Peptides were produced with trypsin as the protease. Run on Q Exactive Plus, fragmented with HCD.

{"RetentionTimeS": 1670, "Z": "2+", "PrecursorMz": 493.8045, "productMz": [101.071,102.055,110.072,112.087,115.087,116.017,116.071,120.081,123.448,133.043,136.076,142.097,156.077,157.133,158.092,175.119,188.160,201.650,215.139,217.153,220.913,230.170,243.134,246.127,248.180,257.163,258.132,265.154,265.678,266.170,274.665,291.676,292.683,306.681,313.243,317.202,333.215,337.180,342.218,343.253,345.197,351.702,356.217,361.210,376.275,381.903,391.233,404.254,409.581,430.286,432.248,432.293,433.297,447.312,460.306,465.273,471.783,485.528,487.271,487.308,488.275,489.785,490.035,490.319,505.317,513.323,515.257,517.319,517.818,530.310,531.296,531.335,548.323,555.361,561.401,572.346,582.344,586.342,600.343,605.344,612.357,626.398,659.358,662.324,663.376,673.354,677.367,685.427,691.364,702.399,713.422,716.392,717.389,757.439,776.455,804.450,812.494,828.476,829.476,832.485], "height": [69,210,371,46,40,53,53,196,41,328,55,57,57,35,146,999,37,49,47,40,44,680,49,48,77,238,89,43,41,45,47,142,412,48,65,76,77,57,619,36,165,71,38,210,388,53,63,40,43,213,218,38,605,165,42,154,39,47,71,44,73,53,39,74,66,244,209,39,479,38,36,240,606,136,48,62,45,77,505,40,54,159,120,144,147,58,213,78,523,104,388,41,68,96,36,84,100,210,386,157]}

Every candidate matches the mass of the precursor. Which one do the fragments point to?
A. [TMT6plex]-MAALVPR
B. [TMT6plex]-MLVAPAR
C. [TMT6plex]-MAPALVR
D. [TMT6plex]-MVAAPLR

The answer is C. Series b and y, matched ions: 6 for A, 6 for B, 8 for C and 4 for D.

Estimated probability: 0.95
Peak labels: 112.087 -> immonium R-NH3, 158.092 -> y1-NH3, 175.119 -> y1, 230.170 -> cleaved tag, 257.163 -> y2-NH3, 333.215 -> a1, 361.210 -> b1, 404.254 -> a2, 432.248 -> b2, 555.361 -> y5, 572.346 -> a4, 600.343 -> b4, 626.398 -> y6, 685.427 -> a5, 713.422 -> b5, 812.494 -> b6